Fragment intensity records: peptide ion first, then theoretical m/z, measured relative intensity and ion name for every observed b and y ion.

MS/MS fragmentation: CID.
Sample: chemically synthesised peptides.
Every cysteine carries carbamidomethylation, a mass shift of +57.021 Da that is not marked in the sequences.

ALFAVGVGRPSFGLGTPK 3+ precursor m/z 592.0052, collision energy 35
```
185.1284|0.040 [b2]
332.1969|0.060 [b3]
403.2340|0.110 [b4]
403.7240|0.020 [y8++]
436.2610|0.430 [b9++]
452.2504|0.050 [y9++]
484.7874|0.020 [b10++]
502.3024|0.230 [b5]
528.3035|0.020 [b11++]
530.3009|0.370 [y10++]
558.8116|0.270 [y11++]
559.3239|0.170 [b6]
572.3402|0.200 [y6]
601.8376|0.010 [b12++]
608.3458|0.100 [y12++]
630.3484|0.020 [b13++]
636.8566|1.000 [y13++]
658.3923|0.110 [b7]
686.3908|0.420 [y14++]
715.4138|0.060 [b8]
719.4086|0.010 [y7]
721.9094|0.240 [y15++]
765.9250|0.030 [b16++]
795.4435|0.460 [y16++]
806.4407|0.010 [y8]
814.4514|0.020 [b17++]
871.5148|0.020 [b9]
903.4935|0.270 [y9]
```

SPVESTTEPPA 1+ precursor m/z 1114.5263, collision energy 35
```
413.2031|0.030 [y4]
601.2828|0.020 [b6]
615.2985|0.010 [y6]
702.3304|0.040 [y7]
831.3730|1.000 [y8]
928.4258|0.060 [b9]
1025.4786|0.010 [b10]
```

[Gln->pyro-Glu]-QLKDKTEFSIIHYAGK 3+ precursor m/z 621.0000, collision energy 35
```
204.1343|0.090 [y2]
225.1234|0.020 [b2]
234.6263|0.040 [b4++]
275.1714|0.110 [y3]
288.1505|0.070 [y5++]
344.6925|0.150 [y6++]
349.1976|0.020 [b6++]
353.2183|0.060 [b3]
401.2345|0.060 [y7++]
413.7189|0.150 [b7++]
438.2347|0.340 [y4]
444.7505|0.090 [y8++]
468.2453|0.240 [b4]
487.2531|0.180 [b8++]
518.2847|0.250 [y9++]
530.7691|0.110 [b9++]
575.2936|0.860 [y5]
582.8060|0.090 [y10++]
587.3112|0.200 [b10++]
596.3402|0.140 [b5]
633.3299|0.090 [y11++]
643.8531|0.070 [b11++]
688.3777|1.000 [y6]
697.3879|0.280 [b6]
712.3826|0.360 [b12++]
754.8908|0.290 [y13++]
793.9143|0.170 [b13++]
801.4617|0.320 [y7]
818.9383|0.040 [y14++]
826.4305|0.190 [b7]
829.4329|0.430 [b14++]
857.9436|0.190 [b15++]
875.4803|0.010 [y15++]
888.4938|0.380 [y8]
973.4989|0.110 [b8]
1035.5621|0.100 [y9]
1060.5310|0.060 [b9]
1173.6150|0.080 [b10]
1265.6525|0.010 [y11]
1286.6991|0.050 [b11]
```

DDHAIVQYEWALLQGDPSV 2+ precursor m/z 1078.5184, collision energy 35
```
302.1711|0.090 [y3]
368.1201|0.030 [b3]
417.1980|0.040 [y4]
439.1572|0.070 [b4]
474.2195|0.120 [y5]
536.2407|0.020 [b9++]
552.2413|0.240 [b5]
602.2780|0.380 [y6]
629.2804|0.030 [b10++]
651.3097|0.290 [b6]
664.7990|0.050 [b11++]
715.3621|0.620 [y7]
721.3409|0.100 [b12++]
777.8830|0.070 [b13++]
779.3682|0.260 [b7]
828.4462|0.430 [y8]
841.9123|0.080 [b14++]
870.4230|0.050 [b15++]
899.4833|0.380 [y9]
927.9365|0.200 [b16++]
942.4316|0.560 [b8]
963.4915|0.190 [y17++]
976.4629|0.110 [b17++]
1019.9789|0.400 [b18++]
1021.0049|0.710 [y18++]
1071.4741|0.050 [b9]
1085.5626|0.030 [y10]
1214.6052|0.180 [y11]
1257.5535|0.460 [b10]
1328.5906|0.710 [b11]
1377.6685|0.190 [y12]
1441.6747|1.000 [b12]
1505.7271|0.190 [y13]
1554.7587|0.860 [b13]
1604.7955|0.120 [y14]
1682.8173|0.610 [b14]
1739.8387|0.090 [b15]
1854.8657|0.790 [b16]
```

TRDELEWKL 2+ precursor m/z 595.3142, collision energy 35
```
260.1969|0.090 [y2]
373.1830|0.060 [b3]
446.2762|0.350 [y3]
465.7194|0.020 [b7++]
502.2256|0.070 [b4]
529.7669|0.050 [b8++]
575.3188|0.030 [y4]
615.3097|0.110 [b5]
688.4028|0.020 [y5]
744.3522|1.000 [b6]
817.4454|0.050 [y6]
930.4316|0.840 [b7]
932.4724|0.030 [y7]
1058.5265|0.050 [b8]
```

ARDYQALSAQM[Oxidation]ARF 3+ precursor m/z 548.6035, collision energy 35
```
166.0863|0.060 [y1]
228.1455|0.010 [b2]
270.6336|0.010 [y4++]
317.6508|0.020 [b5++]
322.1874|0.130 [y2]
334.6629|0.060 [y5++]
353.1694|0.080 [b6++]
370.1814|0.090 [y6++]
393.2245|0.250 [y3]
409.7114|0.450 [b7++]
413.6974|0.190 [y7++]
453.2274|0.180 [b8++]
470.2395|0.060 [y8++]
488.7460|0.100 [b9++]
505.7580|0.050 [y9++]
506.2358|0.030 [b4]
540.2599|0.120 [y4]
569.7873|0.030 [y10++]
626.2930|0.270 [b11++]
634.2944|0.060 [b5]
651.3190|0.030 [y11++]
661.8115|0.210 [b12++]
668.3185|0.400 [y5]
705.3315|0.190 [b6]
739.3556|1.000 [y6]
739.8621|0.790 [b13++]
818.4155|0.150 [b7]
826.3876|0.290 [y7]
905.4476|0.050 [b8]
939.4717|0.010 [y8]
976.4847|0.020 [b9]
```

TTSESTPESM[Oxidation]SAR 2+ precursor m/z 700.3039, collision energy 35
```
333.1881|0.030 [y3]
397.1791|0.020 [y7++]
419.1772|0.050 [b4]
480.2235|0.020 [y4]
491.2189|0.010 [y9++]
506.2093|0.040 [b5]
567.2555|0.060 [y5]
599.2562|0.210 [y11++]
607.2570|0.130 [b6]
649.7801|0.020 [y12++]
793.3509|1.000 [y7]
833.3523|0.020 [b8]
894.3986|0.200 [y8]
981.4306|0.190 [y9]
1067.4198|0.020 [b10]
1110.4731|0.040 [y10]
1197.5052|0.070 [y11]
1225.4889|0.010 [b12]
```

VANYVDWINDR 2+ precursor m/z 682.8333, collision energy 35
```
285.1557|0.090 [b3]
290.1459|0.030 [y2]
404.1888|0.290 [y3]
448.2191|0.240 [b4]
459.2274|0.020 [y7++]
517.2729|0.280 [y4]
547.2875|0.310 [b5]
597.7805|0.390 [y9++]
633.2991|0.080 [y10++]
662.3144|0.160 [b6]
703.3522|0.320 [y5]
818.3792|1.000 [y6]
848.3937|0.080 [b7]
917.4476|0.720 [y7]
961.4778|0.130 [b8]
1075.5208|0.030 [b9]
1080.5109|0.170 [y8]
1190.5476|0.030 [b10]
1194.5538|0.100 [y9]
```

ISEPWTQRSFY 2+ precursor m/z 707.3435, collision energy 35
```
329.1496|0.090 [y2]
330.1660|0.060 [b3]
416.1816|0.020 [y3]
427.2187|0.020 [b4]
494.2378|0.050 [y7++]
499.7563|0.050 [b8++]
542.7642|1.000 [y8++]
543.2723|0.430 [b9++]
572.2827|0.220 [y4]
607.2855|0.530 [y9++]
613.2980|0.520 [b5]
616.8066|0.940 [b10++]
650.8015|0.120 [y10++]
700.3413|0.080 [y5]
801.3890|0.320 [y6]
842.4043|0.060 [b7]
987.4683|0.090 [y7]
998.5054|0.130 [b8]
1084.5210|0.990 [y8]
1085.5375|0.570 [b9]
1213.5636|0.080 [y9]
1232.6058|0.040 [b10]
1300.5957|0.030 [y10]
```

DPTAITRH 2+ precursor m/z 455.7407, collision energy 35
```
156.0768|0.480 [y1]
213.0870|0.220 [b2]
263.6584|0.010 [y4++]
299.1770|0.020 [y5++]
312.1779|0.020 [y2]
314.1347|0.220 [b3]
349.7008|0.030 [y6++]
378.2060|0.020 [b7++]
385.1718|0.250 [b4]
398.2272|0.100 [y7++]
413.2256|0.100 [y3]
498.2558|0.130 [b5]
526.3096|0.290 [y4]
597.3467|0.400 [y5]
599.3035|0.040 [b6]
698.3944|0.280 [y6]
755.4046|1.000 [b7]
```

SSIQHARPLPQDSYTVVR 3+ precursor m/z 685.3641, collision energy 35
```
288.1554|0.020 [b3]
390.7092|0.050 [b7++]
416.2140|0.020 [b4]
439.2356|0.020 [b8++]
474.3035|0.040 [y4]
495.7776|0.120 [b9++]
532.7722|0.160 [y9++]
544.3040|0.020 [b10++]
553.2729|0.070 [b5]
608.3333|0.060 [b11++]
624.3100|0.060 [b6]
637.3668|0.080 [y5]
665.8467|0.160 [b12++]
709.3628|0.020 [b13++]
715.8912|0.230 [y12++]
724.3988|0.190 [y6]
751.4097|0.570 [y13++]
780.4111|0.080 [b7]
790.8944|0.030 [b14++]
819.9391|1.000 [y14++]
839.4258|0.110 [y7]
841.4183|0.030 [b15++]
877.4639|0.010 [b8]
883.9684|0.390 [y15++]
890.9525|0.030 [b16++]
940.4867|0.100 [b17++]
967.4843|0.030 [y8]
990.5479|0.110 [b9]
1064.5371|0.140 [y9]
1274.6740|0.030 [y11]
```

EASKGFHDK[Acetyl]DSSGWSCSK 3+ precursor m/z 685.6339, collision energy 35
```
234.1448|0.030 [y2]
288.1190|0.010 [b3]
310.6556|0.020 [b6++]
362.6578|0.010 [y6++]
379.1850|0.030 [b7++]
394.1755|0.080 [y3]
406.1738|0.020 [y7++]
416.2140|0.020 [b4]
436.6985|0.030 [b8++]
449.6898|0.030 [y8++]
473.2354|0.020 [b5]
481.2075|0.290 [y4]
507.2033|0.020 [y9++]
521.7513|0.110 [b9++]
579.2647|0.220 [b10++]
592.2560|0.120 [y10++]
620.3038|0.080 [b6]
622.7808|0.110 [b11++]
649.7695|0.260 [y11++]
666.2968|0.080 [b12++]
667.2868|1.000 [y5]
694.8075|0.020 [b13++]
718.2990|0.230 [y12++]
724.3083|0.440 [y6]
757.3628|0.140 [b7]
787.8472|0.070 [b14++]
791.8332|0.100 [y13++]
811.3403|0.400 [y7]
820.3439|0.570 [y14++]
831.3632|0.040 [b15++]
872.3897|0.080 [b8]
884.3914|0.140 [y15++]
898.3723|0.610 [y8]
911.3785|0.070 [b16++]
927.9074|0.330 [y16++]
954.8945|0.060 [b17++]
963.4260|0.030 [y17++]
1013.3993|0.380 [y9]
1042.4952|0.010 [b9]
1183.5048|0.120 [y10]
1298.5317|0.060 [y11]
```

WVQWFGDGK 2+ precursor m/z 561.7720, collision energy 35
```
204.1343|0.060 [y2]
286.1550|0.230 [b2]
319.1612|0.030 [y3]
376.1827|0.120 [y4]
414.2136|0.170 [b3]
419.1981|0.050 [y7++]
468.7323|0.010 [y8++]
523.2511|0.150 [y5]
600.2929|0.050 [b4]
709.3304|0.430 [y6]
747.3613|0.060 [b5]
804.3828|0.020 [b6]
837.3890|1.000 [y7]
919.4097|0.080 [b7]
936.4574|0.070 [y8]
976.4312|0.030 [b8]
```